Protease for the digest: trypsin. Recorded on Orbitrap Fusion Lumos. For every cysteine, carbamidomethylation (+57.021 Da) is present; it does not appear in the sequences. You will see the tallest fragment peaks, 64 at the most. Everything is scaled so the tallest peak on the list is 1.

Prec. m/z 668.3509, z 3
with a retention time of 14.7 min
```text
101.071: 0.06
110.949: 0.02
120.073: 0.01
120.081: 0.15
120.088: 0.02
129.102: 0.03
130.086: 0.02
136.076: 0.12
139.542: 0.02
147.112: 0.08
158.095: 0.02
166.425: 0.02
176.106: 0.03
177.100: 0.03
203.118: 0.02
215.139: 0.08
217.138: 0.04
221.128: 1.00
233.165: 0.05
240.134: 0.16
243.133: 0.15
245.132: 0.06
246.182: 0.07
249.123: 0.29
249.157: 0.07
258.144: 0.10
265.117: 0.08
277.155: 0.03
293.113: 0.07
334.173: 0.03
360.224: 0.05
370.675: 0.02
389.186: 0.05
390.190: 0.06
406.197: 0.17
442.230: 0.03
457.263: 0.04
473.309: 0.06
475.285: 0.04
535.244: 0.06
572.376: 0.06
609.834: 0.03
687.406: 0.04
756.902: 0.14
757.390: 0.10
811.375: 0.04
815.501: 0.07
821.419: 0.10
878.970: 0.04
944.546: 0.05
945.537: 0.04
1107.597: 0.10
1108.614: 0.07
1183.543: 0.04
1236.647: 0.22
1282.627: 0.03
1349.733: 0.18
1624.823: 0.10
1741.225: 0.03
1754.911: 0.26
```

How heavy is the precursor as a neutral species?
First m/z − 1.00728, then × 3: 2002.031 Da.

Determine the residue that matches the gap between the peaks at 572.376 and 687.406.
Between the peaks lies a gap of 115.030, matching aspartate (D), for which the residue mass is 115.027.

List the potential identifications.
{"TFLEYLEYEKDVVNIK": "99%"}

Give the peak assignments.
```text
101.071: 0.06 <unassigned>
110.949: 0.02 <unassigned>
120.073: 0.01 <unassigned>
120.081: 0.15 <imm F>
120.088: 0.02 <unassigned>
129.102: 0.03 <y(1)-H2O>
130.086: 0.02 <y(1)-NH3>
136.076: 0.12 <imm Y>
139.542: 0.02 <unassigned>
147.112: 0.08 <y(1)>
158.095: 0.02 <unassigned>
166.425: 0.02 <unassigned>
176.106: 0.03 <unassigned>
177.100: 0.03 <unassigned>
203.118: 0.02 <unassigned>
215.139: 0.08 <internal LE-CO>
217.138: 0.04 <unassigned>
221.128: 1.00 <a(2)>
233.165: 0.05 <unassigned>
240.134: 0.16 <internal EK-H2O>
243.133: 0.15 <internal LE>
245.132: 0.06 <unassigned>
246.182: 0.07 <unassigned>
249.123: 0.29 <b(2)>
249.157: 0.07 <internal YL-CO>
258.144: 0.10 <internal EK>
265.117: 0.08 <internal EY-CO>
277.155: 0.03 <internal YL>
293.113: 0.07 <internal EY>
334.173: 0.03 <unassigned>
360.224: 0.05 <unassigned>
370.675: 0.02 <unassigned>
389.186: 0.05 <unassigned>
390.190: 0.06 <unassigned>
406.197: 0.17 <internal LEY>
442.230: 0.03 <unassigned>
457.263: 0.04 <unassigned>
473.309: 0.06 <y(4)>
475.285: 0.04 <unassigned>
535.244: 0.06 <unassigned>
572.376: 0.06 <y(5)>
609.834: 0.03 <unassigned>
687.406: 0.04 <y(6)>
756.902: 0.14 <y(12)++>
757.390: 0.10 <unassigned>
811.375: 0.04 <unassigned>
815.501: 0.07 <y(7)>
821.419: 0.10 <y(13)++>
878.970: 0.04 <unassigned>
944.546: 0.05 <y(8)>
945.537: 0.04 <unassigned>
1107.597: 0.10 <y(9)>
1108.614: 0.07 <unassigned>
1183.543: 0.04 <unassigned>
1236.647: 0.22 <y(10)>
1282.627: 0.03 <unassigned>
1349.733: 0.18 <y(11)>
1624.823: 0.10 <y(13)-NH3>
1741.225: 0.03 <unassigned>
1754.911: 0.26 <y(14)>
```

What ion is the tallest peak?
For m/z 221.128, the assignment is a(2): the first 2 residues (TF), charge 1+, minus CO.

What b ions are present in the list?
b2.